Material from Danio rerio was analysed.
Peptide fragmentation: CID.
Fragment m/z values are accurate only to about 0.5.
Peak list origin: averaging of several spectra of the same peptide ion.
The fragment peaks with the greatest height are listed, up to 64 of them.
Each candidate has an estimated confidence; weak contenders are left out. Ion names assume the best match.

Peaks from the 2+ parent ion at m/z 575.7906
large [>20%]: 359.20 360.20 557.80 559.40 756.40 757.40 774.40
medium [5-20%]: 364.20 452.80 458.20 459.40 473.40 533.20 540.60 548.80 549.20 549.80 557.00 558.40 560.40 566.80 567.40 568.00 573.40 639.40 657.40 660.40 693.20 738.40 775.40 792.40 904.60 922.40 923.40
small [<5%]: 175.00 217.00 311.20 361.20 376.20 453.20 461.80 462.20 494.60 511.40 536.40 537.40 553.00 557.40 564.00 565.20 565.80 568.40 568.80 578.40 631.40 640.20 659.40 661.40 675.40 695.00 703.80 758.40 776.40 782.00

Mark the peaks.
359.20 -> y3; 458.20 -> y4; 559.40 -> y5; 660.40 -> y6; 775.40 -> y7; 922.40 -> y8; 376.20 -> b3; 792.40 -> b7; 675.40 -> b6-H2O; 774.40 -> b7-H2O; 566.80 -> parent-H2O^2; 360.20 -> y3 iso1; 459.40 -> y4 iso1; 560.40 -> y5 iso1; 661.40 -> y6 iso1; 776.40 -> y7 iso1; 923.40 -> y8 iso1

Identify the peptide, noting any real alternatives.
EVFDTTVPSR
How sure: confident, 99%

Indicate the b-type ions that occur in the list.
b3 and b7.

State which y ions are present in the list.
y3, y4, y5, y6, y7 and y8.